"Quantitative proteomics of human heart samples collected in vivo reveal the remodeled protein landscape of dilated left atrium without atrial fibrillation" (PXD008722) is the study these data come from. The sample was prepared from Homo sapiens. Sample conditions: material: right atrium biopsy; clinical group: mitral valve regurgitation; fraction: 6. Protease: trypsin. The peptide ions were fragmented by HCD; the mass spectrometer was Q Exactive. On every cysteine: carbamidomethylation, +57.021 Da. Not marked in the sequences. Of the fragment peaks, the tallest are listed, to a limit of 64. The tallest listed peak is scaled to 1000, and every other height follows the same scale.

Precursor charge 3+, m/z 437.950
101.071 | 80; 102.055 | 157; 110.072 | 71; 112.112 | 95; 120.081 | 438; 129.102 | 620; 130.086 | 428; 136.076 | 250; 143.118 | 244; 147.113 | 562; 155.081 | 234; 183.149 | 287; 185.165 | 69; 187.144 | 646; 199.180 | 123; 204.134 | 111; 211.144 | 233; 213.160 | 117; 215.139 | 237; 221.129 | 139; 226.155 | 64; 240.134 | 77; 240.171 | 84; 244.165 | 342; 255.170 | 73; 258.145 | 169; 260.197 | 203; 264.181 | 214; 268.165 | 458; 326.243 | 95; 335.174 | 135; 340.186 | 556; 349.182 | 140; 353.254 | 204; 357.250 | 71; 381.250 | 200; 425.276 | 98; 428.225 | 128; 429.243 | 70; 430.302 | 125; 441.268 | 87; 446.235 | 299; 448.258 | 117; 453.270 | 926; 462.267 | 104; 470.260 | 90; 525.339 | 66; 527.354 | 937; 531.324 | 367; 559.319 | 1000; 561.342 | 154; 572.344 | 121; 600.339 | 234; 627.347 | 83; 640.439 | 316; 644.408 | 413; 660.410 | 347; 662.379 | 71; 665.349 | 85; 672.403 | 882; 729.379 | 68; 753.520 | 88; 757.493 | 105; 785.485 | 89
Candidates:
1. RTTSLILPGIIK | 0.99
Molecular formula: C60H110N16O16; Calculated mass: 1310.8286 Da; Share of listed intensity explained: 51%; Bonds covered: 8 of 11; Observed mass: 1310.828 Da; Order not fixed by the main ion series: R1-S4
Ions assigned:
147.113,y1
260.197,y2
187.144,y3^2
430.302,y4
527.354,y5
264.181,y5^2
640.439,y6
753.520,y7
446.235,b4
559.319,b5
672.403,b6
785.485,b7
129.102,y1-18
130.086,y1-17
428.225,b4-18
531.324,a5
644.408,a6
757.493,a7
268.165,int(LPG)
381.250,int(ILPG)
Likely also present: TLVLLMGK (2+), giving y2 204.134, b2 215.139, y3 335.174, y4 448.258, y5 561.342, y6 660.410